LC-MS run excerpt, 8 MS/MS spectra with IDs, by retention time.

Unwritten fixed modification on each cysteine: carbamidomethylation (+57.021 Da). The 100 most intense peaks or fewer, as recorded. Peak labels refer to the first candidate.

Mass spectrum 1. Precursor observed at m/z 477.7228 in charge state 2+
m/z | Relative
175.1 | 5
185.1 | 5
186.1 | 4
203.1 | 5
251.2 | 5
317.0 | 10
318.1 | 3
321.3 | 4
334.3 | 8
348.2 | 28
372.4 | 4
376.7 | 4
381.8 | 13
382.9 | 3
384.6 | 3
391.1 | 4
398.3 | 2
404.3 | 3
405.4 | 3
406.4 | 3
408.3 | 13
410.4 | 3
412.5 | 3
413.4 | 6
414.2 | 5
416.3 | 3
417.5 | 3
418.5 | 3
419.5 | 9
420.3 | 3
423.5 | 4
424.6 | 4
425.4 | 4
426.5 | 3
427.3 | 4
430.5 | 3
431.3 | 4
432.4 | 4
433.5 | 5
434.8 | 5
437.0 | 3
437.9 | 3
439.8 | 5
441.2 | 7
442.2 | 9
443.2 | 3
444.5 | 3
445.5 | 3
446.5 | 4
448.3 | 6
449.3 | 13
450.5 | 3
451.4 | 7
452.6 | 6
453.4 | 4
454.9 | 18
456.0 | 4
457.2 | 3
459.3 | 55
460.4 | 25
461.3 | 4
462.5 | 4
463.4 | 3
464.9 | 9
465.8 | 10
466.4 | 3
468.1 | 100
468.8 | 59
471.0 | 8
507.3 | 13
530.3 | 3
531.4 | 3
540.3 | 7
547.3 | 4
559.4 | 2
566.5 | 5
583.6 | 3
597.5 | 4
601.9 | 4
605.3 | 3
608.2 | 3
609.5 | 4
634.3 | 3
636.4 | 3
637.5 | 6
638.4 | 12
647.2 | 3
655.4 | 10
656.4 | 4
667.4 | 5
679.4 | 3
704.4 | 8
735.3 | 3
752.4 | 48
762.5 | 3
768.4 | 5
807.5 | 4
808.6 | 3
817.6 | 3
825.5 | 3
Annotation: y3 +SSK = 321.3; y4 +S = 408.3; y5 +V = 507.3; y6 +M = 638.4; y7 +N = 752.4; y8^2 +M = 442.2; b2 +AM = 203.1; b5 +NMV = 547.3; b6 +S = 634.3; y7-NH3 = 735.3; b2-H2O = 185.1; b5-NH3 = 530.3; a2 = 175.1; precursor-H2O^2 = 468.8
What it could be: {"AMNMVSSSK": "99%"}
Theoretical neutral mass: 953.4310 Da
Matched intensity: 24%
From protein: ATP synthase gamma chain (atpG, A6QIU8)
Organism: Staphylococcus aureus

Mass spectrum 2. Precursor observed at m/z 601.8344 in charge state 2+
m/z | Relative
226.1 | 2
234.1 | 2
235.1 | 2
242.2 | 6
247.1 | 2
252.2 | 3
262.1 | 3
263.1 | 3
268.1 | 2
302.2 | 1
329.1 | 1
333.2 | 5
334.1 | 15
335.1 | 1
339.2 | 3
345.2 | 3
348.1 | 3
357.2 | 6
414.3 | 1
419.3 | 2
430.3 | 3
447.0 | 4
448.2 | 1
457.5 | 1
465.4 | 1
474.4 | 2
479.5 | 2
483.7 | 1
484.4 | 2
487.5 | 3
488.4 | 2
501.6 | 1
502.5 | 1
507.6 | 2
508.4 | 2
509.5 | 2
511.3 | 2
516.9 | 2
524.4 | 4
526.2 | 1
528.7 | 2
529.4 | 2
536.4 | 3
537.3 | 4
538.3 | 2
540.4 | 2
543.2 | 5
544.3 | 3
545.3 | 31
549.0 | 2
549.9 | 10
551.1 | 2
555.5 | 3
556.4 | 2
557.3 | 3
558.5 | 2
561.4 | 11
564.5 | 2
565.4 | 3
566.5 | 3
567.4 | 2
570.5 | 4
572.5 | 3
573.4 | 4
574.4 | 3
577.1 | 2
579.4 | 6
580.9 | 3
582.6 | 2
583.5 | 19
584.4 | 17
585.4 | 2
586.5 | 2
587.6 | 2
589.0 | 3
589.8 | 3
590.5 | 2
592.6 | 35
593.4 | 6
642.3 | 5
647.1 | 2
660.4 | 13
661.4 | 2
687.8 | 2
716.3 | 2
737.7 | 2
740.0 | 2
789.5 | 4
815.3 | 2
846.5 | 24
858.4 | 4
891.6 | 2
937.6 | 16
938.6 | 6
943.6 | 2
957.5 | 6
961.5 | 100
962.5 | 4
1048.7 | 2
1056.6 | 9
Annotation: y3 +VVK = 345.2; y5 +SE = 561.4; y6 +V = 660.4; y7 +E = 789.5; y8 +G = 846.5; y9 +D = 961.5; y10^2 +K = 545.3; b2 +LK = 242.2; b3 +D = 357.2; b6 +GEV = 642.3; b8 +SE = 858.4; b9 +V = 957.5; b10 +V = 1056.6; b3-H2O = 339.2; precursor-H2O^2 = 592.6; y6 isotope = 661.4; y9 isotope = 962.5
What it could be: {"LKDGEVSEVVK": "99%"}
Theoretical neutral mass: 1201.6554 Da
Matched intensity: 50%
From protein: Foldase protein PrsA (prsA, A6QI23)
Organism: Staphylococcus aureus

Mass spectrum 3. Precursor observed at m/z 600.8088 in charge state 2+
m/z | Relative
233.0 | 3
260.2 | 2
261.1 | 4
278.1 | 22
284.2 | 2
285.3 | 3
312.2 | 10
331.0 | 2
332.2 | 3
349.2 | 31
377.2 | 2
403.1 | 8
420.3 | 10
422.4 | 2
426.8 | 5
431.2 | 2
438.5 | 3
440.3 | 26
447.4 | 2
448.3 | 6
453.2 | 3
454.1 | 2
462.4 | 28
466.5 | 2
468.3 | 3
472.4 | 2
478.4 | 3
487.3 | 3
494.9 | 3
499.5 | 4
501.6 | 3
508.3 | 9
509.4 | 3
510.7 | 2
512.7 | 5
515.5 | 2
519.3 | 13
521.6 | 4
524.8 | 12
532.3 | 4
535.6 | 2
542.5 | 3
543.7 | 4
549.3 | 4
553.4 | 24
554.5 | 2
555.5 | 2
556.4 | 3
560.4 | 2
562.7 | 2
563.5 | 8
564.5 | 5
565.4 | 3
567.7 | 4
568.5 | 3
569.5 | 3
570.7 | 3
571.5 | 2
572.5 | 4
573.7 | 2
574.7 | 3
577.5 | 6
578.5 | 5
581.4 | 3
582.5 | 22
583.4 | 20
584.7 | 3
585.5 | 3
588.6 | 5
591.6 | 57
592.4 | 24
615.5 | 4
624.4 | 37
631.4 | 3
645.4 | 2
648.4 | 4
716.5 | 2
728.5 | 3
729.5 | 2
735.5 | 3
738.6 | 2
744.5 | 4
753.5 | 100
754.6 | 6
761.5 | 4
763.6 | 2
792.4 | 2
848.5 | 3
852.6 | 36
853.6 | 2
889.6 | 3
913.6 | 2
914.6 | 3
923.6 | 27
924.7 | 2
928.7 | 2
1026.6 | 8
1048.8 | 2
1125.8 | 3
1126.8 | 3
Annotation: y2 +HR = 312.2; y3 +Q = 440.3; y4 +I = 553.4; y5 +A = 624.4; y6 +E = 753.5; y7 +V = 852.6; y8 +A = 923.6; y8^2 = 462.4; y9^2 +N = 519.3; b2 +YN = 278.1; b3 +A = 349.2; b4 +V = 448.3; b6 +EA = 648.4; b7 +I = 761.5; b8 +Q = 889.6; b9 +H = 1026.6; y6-H2O = 735.5; b2-H2O = 260.2; b2-NH3 = 261.1; b3-NH3 = 332.2; b6-NH3 = 631.4; b7-NH3 = 744.5; a4 = 420.3; precursor-H2O^2 = 591.6; y4 isotope = 554.5; y6 isotope = 754.6; y7 isotope = 853.6; y8 isotope = 924.7
What it could be: {"YNAVEAIQHR": "99%"}
Theoretical neutral mass: 1199.6047 Da
Matched intensity: 61%
From protein: D-alanine aminotransferase (dat, P63511)
Organism: Staphylococcus aureus

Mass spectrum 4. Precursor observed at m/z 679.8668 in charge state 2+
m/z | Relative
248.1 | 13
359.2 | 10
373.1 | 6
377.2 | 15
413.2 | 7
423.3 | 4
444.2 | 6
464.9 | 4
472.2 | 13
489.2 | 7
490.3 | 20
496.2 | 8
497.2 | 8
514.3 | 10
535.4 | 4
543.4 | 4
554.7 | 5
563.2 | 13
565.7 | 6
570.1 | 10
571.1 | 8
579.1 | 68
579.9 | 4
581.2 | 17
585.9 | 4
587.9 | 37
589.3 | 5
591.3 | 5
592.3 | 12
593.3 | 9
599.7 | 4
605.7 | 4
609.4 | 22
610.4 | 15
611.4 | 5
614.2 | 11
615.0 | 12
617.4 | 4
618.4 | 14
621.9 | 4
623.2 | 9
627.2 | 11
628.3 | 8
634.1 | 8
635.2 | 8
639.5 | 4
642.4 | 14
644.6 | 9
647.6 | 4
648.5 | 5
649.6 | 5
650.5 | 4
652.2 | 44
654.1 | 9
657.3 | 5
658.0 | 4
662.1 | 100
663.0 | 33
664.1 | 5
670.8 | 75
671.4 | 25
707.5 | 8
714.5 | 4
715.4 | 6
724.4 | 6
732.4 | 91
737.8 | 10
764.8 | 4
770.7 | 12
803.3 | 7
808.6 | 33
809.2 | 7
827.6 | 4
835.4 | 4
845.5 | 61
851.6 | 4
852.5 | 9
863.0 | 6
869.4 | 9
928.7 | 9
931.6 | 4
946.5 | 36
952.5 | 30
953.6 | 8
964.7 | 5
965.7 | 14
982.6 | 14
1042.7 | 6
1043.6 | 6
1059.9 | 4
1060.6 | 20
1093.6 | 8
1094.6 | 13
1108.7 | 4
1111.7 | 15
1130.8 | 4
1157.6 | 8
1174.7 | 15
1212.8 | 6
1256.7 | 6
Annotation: y2 +TK = 248.1; y3 +E = 377.2; y4 +L = 490.3; y5 +Q = 618.4; y6 +N = 732.4; y7 +I = 845.5; y7^2 = 423.3; y8 +T = 946.5; y9 +N = 1060.6; y10 +N = 1174.7; y10^2 = 587.9; b4 = 413.2; b5 +T = 514.3; b8 +INQ = 869.4; b9 +L = 982.6; b10 +E = 1111.7; b11 +T = 1212.8; y3-H2O = 359.2; y4-H2O = 472.2; y6-H2O = 714.5; y6-NH3 = 715.4; y7-H2O = 827.6; y10-NH3 = 1157.6; b5-H2O = 496.2; b5-NH3 = 497.2; b6-H2O = 609.4; b7-NH3 = 724.4; b8-NH3 = 852.5; b10-H2O = 1093.6; b10-NH3 = 1094.6; precursor-H2O^2 = 670.8
What it could be: {"IANNTINQLETK": "99%"}
Theoretical neutral mass: 1357.7201 Da
Matched intensity: 43%

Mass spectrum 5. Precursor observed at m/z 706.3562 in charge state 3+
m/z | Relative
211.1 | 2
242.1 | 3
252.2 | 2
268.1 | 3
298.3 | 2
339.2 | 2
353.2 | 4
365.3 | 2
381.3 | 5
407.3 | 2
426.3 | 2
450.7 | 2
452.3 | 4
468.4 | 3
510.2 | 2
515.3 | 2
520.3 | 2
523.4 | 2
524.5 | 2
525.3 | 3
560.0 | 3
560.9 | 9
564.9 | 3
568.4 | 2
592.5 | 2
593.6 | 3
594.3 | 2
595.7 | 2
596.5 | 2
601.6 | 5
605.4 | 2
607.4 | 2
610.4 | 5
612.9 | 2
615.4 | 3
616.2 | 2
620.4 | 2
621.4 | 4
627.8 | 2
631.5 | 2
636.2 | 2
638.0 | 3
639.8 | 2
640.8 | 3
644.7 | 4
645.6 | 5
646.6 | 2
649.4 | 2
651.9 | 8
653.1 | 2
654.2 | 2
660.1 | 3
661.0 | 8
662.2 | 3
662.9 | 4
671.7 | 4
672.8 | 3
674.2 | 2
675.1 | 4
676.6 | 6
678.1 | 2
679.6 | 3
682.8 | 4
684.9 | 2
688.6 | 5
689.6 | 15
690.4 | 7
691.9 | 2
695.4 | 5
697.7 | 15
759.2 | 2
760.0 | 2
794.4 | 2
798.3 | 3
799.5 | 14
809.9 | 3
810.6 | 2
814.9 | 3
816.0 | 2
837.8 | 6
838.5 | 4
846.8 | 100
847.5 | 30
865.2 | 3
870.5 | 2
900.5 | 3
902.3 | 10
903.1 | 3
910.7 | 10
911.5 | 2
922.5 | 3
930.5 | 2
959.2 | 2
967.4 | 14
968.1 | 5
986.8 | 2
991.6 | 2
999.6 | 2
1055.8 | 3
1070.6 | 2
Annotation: y5 = 594.3; y16^2 = 846.8; y17^2 +Q = 910.7; y18^2 +I = 967.4; b3 +AII = 298.3; b4 +Q = 426.3; y12^2 or b14-NH3^2 = 697.7
What it could be: {"AIIQPGGSIKDQDSIDM[+15.9949]ANK": "90%"}
Theoretical neutral mass: 2116.0470 Da
Matched intensity: 30%
From protein: Bifunctional purine biosynthesis protein PurH (purH, A6QFT1)
Organism: Staphylococcus aureus

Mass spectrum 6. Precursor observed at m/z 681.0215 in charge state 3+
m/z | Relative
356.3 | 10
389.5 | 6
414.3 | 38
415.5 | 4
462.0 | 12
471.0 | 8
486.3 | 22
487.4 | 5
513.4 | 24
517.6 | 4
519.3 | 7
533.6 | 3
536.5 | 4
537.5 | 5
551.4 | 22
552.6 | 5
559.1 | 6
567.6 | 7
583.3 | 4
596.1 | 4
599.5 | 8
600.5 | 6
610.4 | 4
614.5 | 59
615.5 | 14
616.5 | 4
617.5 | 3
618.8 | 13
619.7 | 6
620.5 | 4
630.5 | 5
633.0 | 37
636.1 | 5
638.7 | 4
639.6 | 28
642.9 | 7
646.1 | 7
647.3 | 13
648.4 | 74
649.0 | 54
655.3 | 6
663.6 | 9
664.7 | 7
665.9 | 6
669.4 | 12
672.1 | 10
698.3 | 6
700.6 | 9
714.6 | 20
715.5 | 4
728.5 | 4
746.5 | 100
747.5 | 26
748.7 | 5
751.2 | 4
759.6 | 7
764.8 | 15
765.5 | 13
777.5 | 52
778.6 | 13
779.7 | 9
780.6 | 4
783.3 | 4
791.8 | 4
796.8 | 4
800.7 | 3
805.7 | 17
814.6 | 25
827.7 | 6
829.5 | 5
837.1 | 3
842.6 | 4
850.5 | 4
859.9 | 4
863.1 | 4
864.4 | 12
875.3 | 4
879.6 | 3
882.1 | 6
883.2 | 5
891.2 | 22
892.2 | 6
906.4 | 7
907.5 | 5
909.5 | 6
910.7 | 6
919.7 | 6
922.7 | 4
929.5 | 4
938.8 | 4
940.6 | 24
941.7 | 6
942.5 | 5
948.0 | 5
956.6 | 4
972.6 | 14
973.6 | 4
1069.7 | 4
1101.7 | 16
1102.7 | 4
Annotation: y4 = 414.3; y5 +V = 513.4; y6 +T = 614.5; y7 +Y = 777.5; y8 +Y = 940.6; y8^2 = 471.0; y9 +E = 1069.7; y11^2 +PE = 648.4; y15^2 = 891.2; b5 = 647.3; b6 +V = 746.5; b8 +PE = 972.6; b9 +E = 1101.7; b9^2 = 551.4; b10^2 +Y = 633.0; b11^2 +Y = 714.6; b12^2 +T = 764.8; b13^2 +V = 814.6; y8-H2O^2 = 462.0; y11-H2O^2 = 639.6; b6-H2O = 728.5; b13-H2O^2 = 805.7; y4 isotope = 415.5; y6 isotope = 615.5; b6 isotope = 747.5; y7 isotope = 778.6; y8 isotope = 941.7; b8 isotope = 973.6; b9 isotope = 1102.7
What it could be: {"FLKEEVPEEYYTVPLGK": "99%"}
Theoretical neutral mass: 2040.0456 Da
Matched intensity: 60%
From protein: Pyruvate dehydrogenase E1 component subunit beta (NWMN_1422, A0A0H3KGN6)
Organism: Staphylococcus aureus

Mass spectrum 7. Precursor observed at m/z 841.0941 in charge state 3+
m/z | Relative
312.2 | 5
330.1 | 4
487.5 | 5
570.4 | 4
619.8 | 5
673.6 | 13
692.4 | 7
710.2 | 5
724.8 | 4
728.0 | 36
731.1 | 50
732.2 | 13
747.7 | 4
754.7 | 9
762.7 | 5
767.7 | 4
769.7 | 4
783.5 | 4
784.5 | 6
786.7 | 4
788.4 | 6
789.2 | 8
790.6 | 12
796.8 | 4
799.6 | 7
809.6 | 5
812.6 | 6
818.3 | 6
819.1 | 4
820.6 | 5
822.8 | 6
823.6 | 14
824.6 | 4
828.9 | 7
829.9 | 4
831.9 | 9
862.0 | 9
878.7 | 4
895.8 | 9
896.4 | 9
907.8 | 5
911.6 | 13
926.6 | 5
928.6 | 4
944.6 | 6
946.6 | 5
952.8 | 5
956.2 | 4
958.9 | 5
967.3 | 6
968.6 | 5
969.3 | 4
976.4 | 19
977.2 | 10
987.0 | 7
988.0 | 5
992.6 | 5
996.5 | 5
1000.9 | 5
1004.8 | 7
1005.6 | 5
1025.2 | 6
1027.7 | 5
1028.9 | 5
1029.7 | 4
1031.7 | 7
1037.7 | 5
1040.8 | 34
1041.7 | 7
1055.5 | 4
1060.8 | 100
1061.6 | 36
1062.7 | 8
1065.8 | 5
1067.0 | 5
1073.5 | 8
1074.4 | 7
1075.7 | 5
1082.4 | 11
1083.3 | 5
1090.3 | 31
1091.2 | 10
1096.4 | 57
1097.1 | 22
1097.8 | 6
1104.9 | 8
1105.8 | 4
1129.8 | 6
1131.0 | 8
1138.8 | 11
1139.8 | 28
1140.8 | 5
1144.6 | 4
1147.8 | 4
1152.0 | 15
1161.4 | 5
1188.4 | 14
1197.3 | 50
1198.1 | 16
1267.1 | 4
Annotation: y12^2 = 673.6; y13^2 +D = 731.1; y15^2 +FD = 862.0; y16^2 +V = 911.6; y17^2 +E = 976.4; y18^2 +E = 1040.8; y19^2 +V = 1090.3; y20^2 +V = 1139.8; y21^2 +D = 1197.3; b7 = 799.6; b8 +F = 946.6; b15^2 = 895.8; b19^2 = 1082.4; b20^2 +L = 1138.8; b19-NH3^2 or b19-H2O^2 = 1073.5; b21^2 or y21-H2O^2 = 1188.4
What it could be: {"KDVVEEVFDDRDEVDLSTALVK": "99%"}
Theoretical neutral mass: 2520.2595 Da
Matched intensity: 30%
From protein: Transcription termination/antitermination protein NusA (nusA, A0A0H3K8E2)
Organism: Staphylococcus aureus

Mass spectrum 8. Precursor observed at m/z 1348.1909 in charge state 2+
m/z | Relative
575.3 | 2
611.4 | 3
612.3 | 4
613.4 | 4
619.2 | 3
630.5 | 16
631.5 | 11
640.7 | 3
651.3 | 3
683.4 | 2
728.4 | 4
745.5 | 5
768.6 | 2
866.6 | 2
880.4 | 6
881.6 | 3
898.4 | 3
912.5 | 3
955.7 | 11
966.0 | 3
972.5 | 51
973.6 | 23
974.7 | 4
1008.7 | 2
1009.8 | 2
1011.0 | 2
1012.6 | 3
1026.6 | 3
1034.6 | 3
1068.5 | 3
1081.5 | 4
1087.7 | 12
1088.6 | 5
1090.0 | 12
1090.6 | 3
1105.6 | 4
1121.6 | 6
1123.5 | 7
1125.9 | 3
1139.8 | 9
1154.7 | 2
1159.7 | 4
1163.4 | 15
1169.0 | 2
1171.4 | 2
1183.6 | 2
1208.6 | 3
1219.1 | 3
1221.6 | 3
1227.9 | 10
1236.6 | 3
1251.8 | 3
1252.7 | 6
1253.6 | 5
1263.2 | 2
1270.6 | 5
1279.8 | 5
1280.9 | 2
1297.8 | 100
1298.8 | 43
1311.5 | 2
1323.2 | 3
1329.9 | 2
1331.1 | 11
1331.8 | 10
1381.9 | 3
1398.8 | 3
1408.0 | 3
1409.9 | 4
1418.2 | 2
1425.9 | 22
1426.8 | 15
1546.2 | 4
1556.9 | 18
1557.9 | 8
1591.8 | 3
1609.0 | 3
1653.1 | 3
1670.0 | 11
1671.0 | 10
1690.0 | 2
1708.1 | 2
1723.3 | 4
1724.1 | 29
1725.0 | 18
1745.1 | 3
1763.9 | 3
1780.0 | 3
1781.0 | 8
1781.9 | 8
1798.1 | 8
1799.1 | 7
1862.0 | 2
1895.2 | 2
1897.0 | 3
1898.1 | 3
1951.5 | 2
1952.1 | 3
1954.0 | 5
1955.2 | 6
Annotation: y5 = 630.5; y6 +D = 745.5; y8 +NL = 972.5; y9 +D = 1087.7; y11 +PI = 1297.8; y12 +K = 1425.9; y13 +M = 1556.9; y14 +L = 1670.0; y15 +Q = 1798.1; y16 +V = 1897.0; y18^2 +NG = 1034.6; y20^2 +EQ = 1163.4; y21^2 +E = 1227.9; y22^2 +A = 1263.2; b10 = 1026.6; b11 +L = 1139.8; b13 +MK = 1398.8; b15 +PI = 1609.0; b16 +D = 1724.1; y8-NH3 = 955.7; y11-H2O = 1279.8; y15-H2O = 1780.0; y15-NH3 = 1781.0; b6-NH3 = 611.4; b9-NH3 = 881.6; b10-H2O = 1008.7; b11-H2O = 1121.6; b12-H2O = 1252.7; b13-NH3 = 1381.9; y8 isotope = 973.6; y9 isotope = 1088.6; y11 isotope = 1298.8; y12 isotope = 1426.8; y13 isotope = 1557.9; y14 isotope = 1671.0; b16 isotope = 1725.0; y15-NH3 isotope = 1781.9; y15 isotope = 1799.1; y16 isotope = 1898.1
What it could be: {"GLAEEQNGVQLMKPIDNLDNLLDR": "99%"}
Theoretical neutral mass: 2694.3647 Da
Matched intensity: 69%
From protein: Fructose-bisphosphate aldolase class 1 (fda, A6QK93)
Organism: Staphylococcus aureus

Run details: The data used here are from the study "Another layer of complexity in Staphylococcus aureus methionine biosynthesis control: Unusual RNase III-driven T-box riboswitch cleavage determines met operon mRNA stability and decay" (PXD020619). Organism(s): Staphylococcus aureus subsp. aureus str. Newman. The proteins were cleaved with trypsin. Fragmented by CID. Fragment tolerance: 0.5 m/z.